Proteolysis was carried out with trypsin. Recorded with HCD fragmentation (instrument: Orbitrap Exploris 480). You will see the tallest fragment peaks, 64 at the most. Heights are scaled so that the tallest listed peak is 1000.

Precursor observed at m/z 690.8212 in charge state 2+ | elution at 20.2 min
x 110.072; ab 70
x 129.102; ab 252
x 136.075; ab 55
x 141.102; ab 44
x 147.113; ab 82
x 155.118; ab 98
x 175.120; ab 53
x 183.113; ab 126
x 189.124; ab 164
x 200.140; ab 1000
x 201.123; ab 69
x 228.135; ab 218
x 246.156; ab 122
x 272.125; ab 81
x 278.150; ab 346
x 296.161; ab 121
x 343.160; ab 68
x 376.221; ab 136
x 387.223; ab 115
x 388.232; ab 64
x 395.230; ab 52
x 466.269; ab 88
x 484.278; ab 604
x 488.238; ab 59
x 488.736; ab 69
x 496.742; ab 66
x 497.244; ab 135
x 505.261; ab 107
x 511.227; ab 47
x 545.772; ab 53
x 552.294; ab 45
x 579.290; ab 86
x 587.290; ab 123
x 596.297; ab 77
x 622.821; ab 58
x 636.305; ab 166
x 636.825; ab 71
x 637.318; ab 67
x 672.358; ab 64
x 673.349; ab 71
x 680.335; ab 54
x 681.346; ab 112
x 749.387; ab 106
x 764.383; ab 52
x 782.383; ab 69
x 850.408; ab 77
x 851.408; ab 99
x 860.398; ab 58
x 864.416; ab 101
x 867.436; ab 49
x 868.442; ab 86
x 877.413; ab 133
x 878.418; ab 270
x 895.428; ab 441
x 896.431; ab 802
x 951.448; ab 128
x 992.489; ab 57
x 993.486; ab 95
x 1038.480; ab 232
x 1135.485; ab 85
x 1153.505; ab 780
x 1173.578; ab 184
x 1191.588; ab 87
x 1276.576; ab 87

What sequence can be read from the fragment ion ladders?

The neutral mass of the precursor (m/z 690.8212, 2+) is 1379.628 Da.

y series, C-terminal residue first, counted from water plus a proton (19.018):
y1 147.113: +128.095 = K
y3 376.221: +229.108 = maybe Q + T; order not shown
y4 505.261: +129.040 = E
y5 636.305: +131.044 = M
y6 749.387: +113.082 = L/I
y7 864.416: +115.029 = D
y8 951.448: +87.032 = S
y9 1038.480: +87.032 = S
y10 1153.505: +115.025 = D
The whole peptide (MH+) lies 227.13 above the last y ion, matching maybe A + R, or L/I + N, or Q + V; order not shown

b ladder (N-terminus first), start = proton (1.007):
b2 228.135: +227.128 = maybe A + R, or L/I + N, or Q + V; order not shown
b3 343.160: +115.025 = D

These singly charged ions give only part of the sequence: <gap 227.128>DSSDLME<gap 229.108>K. L is written for L/I.

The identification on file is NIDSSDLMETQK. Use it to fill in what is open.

227.128 = NI (calculated 227.127)
229.108 = TQ (calculated 229.106)
The peptide's calculated mass is 1379.624 Da.

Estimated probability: 0.99
Matched peaks:
m/z 129.102: y1-H2O
m/z 147.113: y1
m/z 200.140: a2
m/z 228.135: b2
m/z 343.160: b3
m/z 376.221: y3
m/z 488.238: y4-NH3
m/z 505.261: y4
m/z 511.227: y9-NH3(2+)
m/z 636.305: y5
m/z 749.387: y6
m/z 864.416: y7
m/z 951.448: y8
m/z 1038.480: y9
m/z 1153.505: y10